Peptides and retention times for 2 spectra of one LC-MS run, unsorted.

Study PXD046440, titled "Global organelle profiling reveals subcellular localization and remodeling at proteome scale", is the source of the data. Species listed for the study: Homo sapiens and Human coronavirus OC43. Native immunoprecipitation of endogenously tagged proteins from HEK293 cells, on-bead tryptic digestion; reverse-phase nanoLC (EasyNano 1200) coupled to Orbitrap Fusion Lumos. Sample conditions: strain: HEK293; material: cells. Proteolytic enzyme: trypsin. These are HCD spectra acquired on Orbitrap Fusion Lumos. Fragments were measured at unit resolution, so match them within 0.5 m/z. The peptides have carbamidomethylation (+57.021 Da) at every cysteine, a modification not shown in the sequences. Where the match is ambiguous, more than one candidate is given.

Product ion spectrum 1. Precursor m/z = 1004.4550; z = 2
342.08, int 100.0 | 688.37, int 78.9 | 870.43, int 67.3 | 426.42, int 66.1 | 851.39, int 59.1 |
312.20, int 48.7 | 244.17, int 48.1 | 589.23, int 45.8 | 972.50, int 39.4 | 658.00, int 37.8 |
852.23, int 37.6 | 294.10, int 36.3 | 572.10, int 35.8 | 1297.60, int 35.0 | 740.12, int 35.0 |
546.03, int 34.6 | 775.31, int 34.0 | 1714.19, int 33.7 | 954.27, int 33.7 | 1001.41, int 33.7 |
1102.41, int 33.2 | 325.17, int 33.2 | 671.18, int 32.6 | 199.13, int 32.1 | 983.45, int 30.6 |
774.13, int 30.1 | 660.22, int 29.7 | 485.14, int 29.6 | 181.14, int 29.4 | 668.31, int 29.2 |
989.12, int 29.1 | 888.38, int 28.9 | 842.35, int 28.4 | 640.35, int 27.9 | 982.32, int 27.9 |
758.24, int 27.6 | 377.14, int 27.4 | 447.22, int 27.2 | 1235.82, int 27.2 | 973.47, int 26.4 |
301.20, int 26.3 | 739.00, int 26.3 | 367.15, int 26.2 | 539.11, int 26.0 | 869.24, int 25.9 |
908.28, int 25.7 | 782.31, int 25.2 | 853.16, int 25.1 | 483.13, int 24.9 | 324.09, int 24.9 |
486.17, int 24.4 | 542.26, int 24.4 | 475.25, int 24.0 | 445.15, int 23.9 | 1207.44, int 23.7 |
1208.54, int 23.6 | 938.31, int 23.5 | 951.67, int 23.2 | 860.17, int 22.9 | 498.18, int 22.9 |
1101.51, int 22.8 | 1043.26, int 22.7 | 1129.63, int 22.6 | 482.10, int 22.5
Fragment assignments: 342.08 [y2 +CY] | 860.17 [y8] | 199.13 [b2 +PT] | 312.20 [b3 +L] | 475.25 [b4 +Y] | 589.23 [b5 +N] | 688.37 [b6 +V] | 775.31 [b7 +S] | 888.38 [b8 +L] | 1001.41 [b9 +I] | 324.09 [y2-H2O] | 482.10 [y4-H2O] | 483.13 [y4-NH3] | 539.11 [y5-H2O] | 842.35 [y8-H2O] | 181.14 [b2-H2O] | 294.10 [b3-H2O] | 758.24 [b7-NH3] | 870.43 [b8-H2O] | 447.22 [a4]
Ranked matches: {"PTLYNVSLIM[Oxidation]SDTGGTCY": "99%"}
RT (min): 57.3

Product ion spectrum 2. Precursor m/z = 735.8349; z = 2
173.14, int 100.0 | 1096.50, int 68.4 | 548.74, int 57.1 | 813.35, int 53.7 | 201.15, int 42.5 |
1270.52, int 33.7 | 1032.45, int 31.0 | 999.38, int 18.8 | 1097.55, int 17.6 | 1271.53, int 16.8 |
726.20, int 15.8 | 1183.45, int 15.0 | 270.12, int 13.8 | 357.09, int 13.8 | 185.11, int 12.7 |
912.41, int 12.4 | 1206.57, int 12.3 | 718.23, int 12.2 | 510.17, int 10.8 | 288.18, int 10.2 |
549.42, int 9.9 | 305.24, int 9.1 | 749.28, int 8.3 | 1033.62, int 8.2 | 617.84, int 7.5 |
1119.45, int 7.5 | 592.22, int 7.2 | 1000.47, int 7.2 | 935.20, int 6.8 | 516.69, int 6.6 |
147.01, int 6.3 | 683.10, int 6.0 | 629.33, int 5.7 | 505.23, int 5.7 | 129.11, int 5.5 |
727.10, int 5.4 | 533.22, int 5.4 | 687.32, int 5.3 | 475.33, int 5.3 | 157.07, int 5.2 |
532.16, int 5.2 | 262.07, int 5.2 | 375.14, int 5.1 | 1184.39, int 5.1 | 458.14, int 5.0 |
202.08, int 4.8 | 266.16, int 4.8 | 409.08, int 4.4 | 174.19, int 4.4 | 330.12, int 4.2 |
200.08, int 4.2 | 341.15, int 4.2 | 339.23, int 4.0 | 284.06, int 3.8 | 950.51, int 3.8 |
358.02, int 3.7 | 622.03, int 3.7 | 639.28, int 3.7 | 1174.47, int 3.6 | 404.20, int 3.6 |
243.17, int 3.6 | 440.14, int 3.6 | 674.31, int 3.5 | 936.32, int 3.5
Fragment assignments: 147.01 [y1 +K] | 262.07 [y2 +D] | 409.08 [y3 +M[Oxidation]] | 510.17 [y4 +T] | 639.28 [y5 +E] | 726.20 [y6 +S] | 813.35 [y7 +S] | 912.41 [y8 +V] | 999.38 [y9 +S] | 1096.50 [y10 +P] | 548.74 [y10²⁺] | 1183.45 [y11 +S] | 592.22 [y11²⁺] | 1270.52 [y12 +S] | 201.15 [b2 +SI] | 288.18 [b3 +S] | 375.14 [b4 +S] | 129.11 [y1-H2O] | 270.12 [b3-H2O] | 357.09 [b4-H2O] | 173.14 [a2] | 358.02 [b4-H2O iso1] | 727.10 [y6 iso1] | 1000.47 [y9 iso1] | 1097.55 [y10 iso1] | 1184.39 [y11 iso1] | 1271.53 [y12 iso1]
Ranked matches: {"SISSPSVSSETM[Oxidation]DK": "99%"}
RT (min): 17.9